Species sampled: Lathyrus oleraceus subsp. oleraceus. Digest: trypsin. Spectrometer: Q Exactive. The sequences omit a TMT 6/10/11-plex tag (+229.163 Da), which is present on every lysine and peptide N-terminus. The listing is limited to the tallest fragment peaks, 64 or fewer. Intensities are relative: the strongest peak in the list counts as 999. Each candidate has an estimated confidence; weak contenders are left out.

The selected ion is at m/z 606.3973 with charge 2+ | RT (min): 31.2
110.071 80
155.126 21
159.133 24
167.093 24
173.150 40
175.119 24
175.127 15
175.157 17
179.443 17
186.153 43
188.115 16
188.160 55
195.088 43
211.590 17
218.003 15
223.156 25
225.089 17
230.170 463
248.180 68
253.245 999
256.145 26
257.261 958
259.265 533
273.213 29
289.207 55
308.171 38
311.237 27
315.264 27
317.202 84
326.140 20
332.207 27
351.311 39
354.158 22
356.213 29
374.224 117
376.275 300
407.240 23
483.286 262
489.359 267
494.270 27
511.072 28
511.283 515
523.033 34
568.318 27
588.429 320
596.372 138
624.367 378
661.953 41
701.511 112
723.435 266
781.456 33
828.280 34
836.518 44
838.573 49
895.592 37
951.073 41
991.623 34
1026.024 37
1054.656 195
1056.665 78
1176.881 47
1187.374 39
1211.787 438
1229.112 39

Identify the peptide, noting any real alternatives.
SGHIVIK
Posterior probability: 0.99
Close rivals: none close

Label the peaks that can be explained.
b3 at 511.283 | tag ion at 230.170 | parent at 1211.787 | b4 at 624.367 | y3 at 588.429 | y1 at 376.275 | y2 at 489.359 | b5 at 723.435 | a3 at 483.286 | a4 at 596.372 | b2 at 374.224 | y4 at 701.511 | b1 at 317.202 | Imm-H at 110.071 | a1 at 289.207 | y5 at 838.573 | b6 at 836.518 | GHI internal at 308.171 | y6 at 895.592 | b2-H2O at 356.213 | GHIV internal at 407.240